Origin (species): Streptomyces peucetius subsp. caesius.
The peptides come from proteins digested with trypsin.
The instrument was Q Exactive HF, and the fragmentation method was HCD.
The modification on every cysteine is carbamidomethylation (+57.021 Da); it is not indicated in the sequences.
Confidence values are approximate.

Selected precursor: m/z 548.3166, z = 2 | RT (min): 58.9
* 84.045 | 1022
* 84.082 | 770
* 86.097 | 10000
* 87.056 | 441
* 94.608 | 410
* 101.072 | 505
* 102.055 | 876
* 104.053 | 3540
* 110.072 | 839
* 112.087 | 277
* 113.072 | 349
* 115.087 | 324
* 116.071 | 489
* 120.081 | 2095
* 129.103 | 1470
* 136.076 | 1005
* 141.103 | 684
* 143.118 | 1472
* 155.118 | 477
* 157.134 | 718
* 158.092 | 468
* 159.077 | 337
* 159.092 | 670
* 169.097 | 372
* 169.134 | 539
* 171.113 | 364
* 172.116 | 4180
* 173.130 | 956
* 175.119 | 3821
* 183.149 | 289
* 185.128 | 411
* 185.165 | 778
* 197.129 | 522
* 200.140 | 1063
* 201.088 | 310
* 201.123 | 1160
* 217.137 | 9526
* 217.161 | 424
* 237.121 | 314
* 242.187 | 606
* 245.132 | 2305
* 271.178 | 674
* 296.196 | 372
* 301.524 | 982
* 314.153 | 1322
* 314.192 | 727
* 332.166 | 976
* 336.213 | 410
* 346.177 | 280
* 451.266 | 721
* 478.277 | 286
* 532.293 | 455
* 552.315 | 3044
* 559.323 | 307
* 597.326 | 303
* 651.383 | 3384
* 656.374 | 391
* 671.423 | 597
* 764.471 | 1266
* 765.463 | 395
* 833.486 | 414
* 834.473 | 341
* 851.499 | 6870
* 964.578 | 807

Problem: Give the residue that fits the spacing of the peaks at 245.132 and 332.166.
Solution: The gap amounts to 87.034; the matching residue is serine (S) at residue mass 87.032.

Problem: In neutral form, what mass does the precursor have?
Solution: Applying (m/z − 1.00728) × 2 yields 1094.619 Da.

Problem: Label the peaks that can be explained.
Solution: 175.12 is y1 +R | 451.27 is y3 +YL | 552.32 is y4 +T | 651.38 is y5 +V | 764.47 is y6 +L | 851.50 is y7 +S | 964.58 is y8 +L | 245.13 is b2 +ML | 332.17 is b3 +S | 158.09 is y1-17 | 271.18 is y2-17 | 833.49 is y7-18 | 834.47 is y7-17 | 314.15 is b3-18 | 217.14 is a2 | 173.13 is LS-28 internal | 201.12 is LS internal | 86.10 is L/I immonium | 104.05 is M immonium | 112.09 is R-17 immonium | 136.08 is Y immonium

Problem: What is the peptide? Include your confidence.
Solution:
1. MLSLVTYLR, probability 99%

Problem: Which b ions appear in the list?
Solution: b2 and b3.

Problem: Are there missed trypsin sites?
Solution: Zero missed sites.

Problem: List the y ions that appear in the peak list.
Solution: y1, y3, y4, y5, y6, y7 and y8.

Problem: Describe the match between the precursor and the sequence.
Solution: m/z calculated: 548.3152. Resulting error: +2.6 ppm.